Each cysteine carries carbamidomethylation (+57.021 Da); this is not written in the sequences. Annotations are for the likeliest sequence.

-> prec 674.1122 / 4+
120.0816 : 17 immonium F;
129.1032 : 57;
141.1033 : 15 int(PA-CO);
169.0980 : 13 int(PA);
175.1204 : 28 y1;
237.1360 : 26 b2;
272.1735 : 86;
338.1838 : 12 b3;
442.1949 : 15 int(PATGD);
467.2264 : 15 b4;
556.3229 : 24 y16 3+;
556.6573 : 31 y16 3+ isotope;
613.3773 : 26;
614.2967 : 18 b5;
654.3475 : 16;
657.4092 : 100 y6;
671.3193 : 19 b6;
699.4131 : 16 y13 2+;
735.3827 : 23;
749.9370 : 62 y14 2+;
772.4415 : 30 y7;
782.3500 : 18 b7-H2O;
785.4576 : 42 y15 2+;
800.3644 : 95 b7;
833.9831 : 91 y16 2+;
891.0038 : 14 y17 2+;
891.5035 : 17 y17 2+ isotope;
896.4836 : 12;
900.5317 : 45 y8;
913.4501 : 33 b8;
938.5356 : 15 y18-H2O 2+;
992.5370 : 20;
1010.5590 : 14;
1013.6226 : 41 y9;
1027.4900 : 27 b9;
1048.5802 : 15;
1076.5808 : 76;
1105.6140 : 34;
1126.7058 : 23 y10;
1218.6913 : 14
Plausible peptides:
1. VHTEFGEINPATGDVIIKDPVTGKR [99%]
PTMs: none; Mass error: +0.5 ppm; Intensity explained: 70%; Cleavages seen: 17 of 24; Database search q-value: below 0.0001; Taxon: Trichoplusia ni; Residues whose order the peaks leave open: V1-H2, G13-V15, P20-K24

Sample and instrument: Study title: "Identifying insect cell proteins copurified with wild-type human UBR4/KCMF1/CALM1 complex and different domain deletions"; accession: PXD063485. Source organism: Trichoplusia ni. Recorded for this sample: strain: High Five cells; material: purified recombinant human UBR4/KCMF1/CALM1 complex with copurified insect proteins; extract: HisTrap affinity and size-exclusion purification. Digest: trypsin. Spectra were recorded on Orbitrap Exploris 480 using HCD fragmentation.